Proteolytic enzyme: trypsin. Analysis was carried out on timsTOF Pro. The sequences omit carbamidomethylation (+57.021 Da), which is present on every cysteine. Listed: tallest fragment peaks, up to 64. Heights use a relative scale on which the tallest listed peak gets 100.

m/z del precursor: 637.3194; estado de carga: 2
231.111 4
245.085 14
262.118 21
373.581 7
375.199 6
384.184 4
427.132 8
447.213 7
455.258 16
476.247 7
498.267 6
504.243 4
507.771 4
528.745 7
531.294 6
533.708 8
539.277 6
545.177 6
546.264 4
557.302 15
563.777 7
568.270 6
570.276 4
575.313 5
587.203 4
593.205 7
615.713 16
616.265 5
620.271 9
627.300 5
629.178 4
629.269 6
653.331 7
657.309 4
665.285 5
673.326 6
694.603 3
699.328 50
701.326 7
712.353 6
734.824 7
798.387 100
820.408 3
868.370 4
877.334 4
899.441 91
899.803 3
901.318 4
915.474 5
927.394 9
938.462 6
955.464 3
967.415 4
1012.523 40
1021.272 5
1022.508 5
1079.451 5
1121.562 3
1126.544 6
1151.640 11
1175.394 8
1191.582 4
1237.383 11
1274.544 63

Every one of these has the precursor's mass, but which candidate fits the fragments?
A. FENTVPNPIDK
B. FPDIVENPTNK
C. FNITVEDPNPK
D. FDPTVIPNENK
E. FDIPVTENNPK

Option: C; peptide: FNITVEDPNPK. Matches among the b and y ions: 2 for A, 0 for B, 9 for C, 1 for D and 0 for E.

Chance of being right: 0.99
Interpreted peaks:
m/z 455.258: y4
m/z 570.276: y5
m/z 699.328: y6
m/z 798.387: y7
m/z 899.441: y8
m/z 1012.523: y9
m/z 563.777: y10^2
m/z 262.118: b2
m/z 375.199: b3
m/z 476.247: b4
m/z 575.313: b5
m/z 557.302: b5-H2O